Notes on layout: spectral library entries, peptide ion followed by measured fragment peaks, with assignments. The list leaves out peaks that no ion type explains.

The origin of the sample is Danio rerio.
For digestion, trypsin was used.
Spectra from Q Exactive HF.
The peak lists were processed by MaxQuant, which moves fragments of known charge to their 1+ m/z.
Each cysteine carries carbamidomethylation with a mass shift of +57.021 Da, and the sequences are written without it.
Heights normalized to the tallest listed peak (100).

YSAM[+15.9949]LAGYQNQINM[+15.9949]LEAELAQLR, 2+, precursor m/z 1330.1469
251.099 = 21% [b2]
288.204 = 43% [y2]
416.258 = 28% [y3]
487.298 = 57% [y4]
600.381 = 66% [y5]
729.428 = 52% [y6]
800.460 = 55% [y7]
929.500 = 48% [y8]
1239.668 = 67% [y11-CH4SO]
1303.654 = 100% [y11]
1416.753 = 60% [y12]
1658.828 = 69% [y14]
1786.913 = 35% [y15]
2006.973 = 83% [y17]
Estimated confidence: 0.99

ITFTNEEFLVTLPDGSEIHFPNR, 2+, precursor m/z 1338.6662
244.091 = 1% [NE internal]
344.198 = 1% [b3-H2O]
373.137 = 2% [NEE internal]
386.215 = 21% [y3]
533.284 = 9% [y4]
670.341 = 8% [y5]
689.324 = 2% [b6-NH3]
706.345 = 2% [b6]
783.426 = 3% [y6]
807.393 = 1% [a7]
817.367 = 4% [b7-H2O]
835.379 = 2% [b7]
964.438 = 11% [b8-H2O]
982.455 = 8% [b8]
1056.521 = 26% [y9]
1077.519 = 9% [b9-H2O]
1095.527 = 5% [b9]
1176.589 = 2% [b10-H2O]
1194.596 = 2% [b10]
1250.598 = 2% [y11-H2O]
1251.577 = 3% [y11-NH3]
1268.603 = 100% [y11]
1277.637 = 2% [b11-H2O]
1330.174 = 3% [precursor-NH3²⁺]
1381.694 = 20% [y12]
1465.694 = 2% [y13-NH3]
1482.733 = 63% [y13]
1581.802 = 31% [y14]
1694.878 = 17% [y15]
1841.985 = 6% [y16]
1970.978 = 3% [y17]
2291.146 = 3% [b20]
Estimated confidence: 0.99

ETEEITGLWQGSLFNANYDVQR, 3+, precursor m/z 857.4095
186.088 = 5% [QG internal]
197.128 = 6% [IT-H2O internal]
201.124 = 12% [SL internal]
213.087 = 11% [b2-H2O]
215.140 = 8% [IT internal]
231.097 = 9% [b2]
241.082 = 8% [EE-H2O internal]
259.092 = 14% [EE internal]
303.176 = 9% [y2]
315.145 = 13% [WQ internal]
342.130 = 15% [b3-H2O]
360.140 = 5% [b3]
402.246 = 19% [y3]
471.172 = 16% [b4-H2O]
517.276 = 20% [y4]
584.261 = 5% [b5-H2O]
680.340 = 28% [y5]
742.322 = 11% [b7-H2O]
747.353 = 5% [y13-H2O²⁺]
794.380 = 51% [y6]
855.400 = 6% [b8-H2O]
865.415 = 44% [y7]
873.415 = 6% [b8]
962.434 = 13% [y8-NH3]
979.459 = 80% [y8]
1126.528 = 100% [y9]
1239.597 = 18% [y10]
1326.638 = 14% [y11]
1383.667 = 55% [y12]
Estimated confidence: 0.99

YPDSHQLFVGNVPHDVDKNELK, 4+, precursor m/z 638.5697
233.129 = 5% [a2]
260.197 = 8% [y2]
271.140 = 6% [VGN internal]
565.235 = 12% [PDSHQ internal]
724.359 = 4% [y13-NH3²⁺]
728.300 = 15% [b6]
746.404 = 4% [y6]
845.469 = 4% [y7]
912.476 = 8% [y16²⁺]
960.499 = 22% [y8]
988.451 = 8% [b8]
1097.549 = 9% [y9]
1176.600 = 6% [y10-H2O]
1194.612 = 100% [y10]
1464.745 = 38% [y13]
1563.820 = 33% [y14]
1710.879 = 24% [y15]
2176.106 = 5% [y19]
2291.127 = 8% [y20]
2371.177 = 8% [y21-NH3]
2388.193 = 51% [y21]
Estimated confidence: 0.99